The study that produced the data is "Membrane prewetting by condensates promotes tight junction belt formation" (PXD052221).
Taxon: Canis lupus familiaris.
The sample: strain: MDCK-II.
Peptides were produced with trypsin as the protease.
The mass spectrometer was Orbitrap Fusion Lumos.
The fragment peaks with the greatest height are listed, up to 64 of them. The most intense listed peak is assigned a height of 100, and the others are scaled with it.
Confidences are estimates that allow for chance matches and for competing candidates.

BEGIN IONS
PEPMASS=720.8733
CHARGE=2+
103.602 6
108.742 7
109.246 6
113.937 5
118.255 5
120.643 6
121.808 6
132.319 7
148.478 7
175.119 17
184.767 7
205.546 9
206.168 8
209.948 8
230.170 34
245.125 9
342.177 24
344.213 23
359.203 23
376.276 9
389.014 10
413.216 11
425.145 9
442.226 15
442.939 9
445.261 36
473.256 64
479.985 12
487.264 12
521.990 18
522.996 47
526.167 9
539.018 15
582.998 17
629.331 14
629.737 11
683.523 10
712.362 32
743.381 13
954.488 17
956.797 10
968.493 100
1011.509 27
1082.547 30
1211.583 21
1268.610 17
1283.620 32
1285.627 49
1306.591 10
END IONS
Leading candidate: (+229.16)-NEPQNAAGAPSR - 0.99
Theoretical neutral mass: 1439.7320 Da
Error: +0.0 ppm
Source protein: Ras-related protein Rab-5C (RAB5C, P51147)
Position in protein: 185-196
Protein's organism: Canis lupus
Precursor neutral mass: 1439.732 Da
What each peak is: [(175.12, "y1"), (230.17, "cleaved tag"), (245.13, "y2-NH3"), (342.18, "y3-NH3"), (344.21, "b1"), (359.20, "y3"), (413.22, "y4-NH3"), (445.26, "a2"), (473.26, "b2"), (487.26, "y5"), (629.33, "y7"), (712.36, "p-NH3++"), (743.38, "y8"), (954.49, "b7"), (968.49, "y10"), (1011.51, "b8"), (1082.55, "b9")]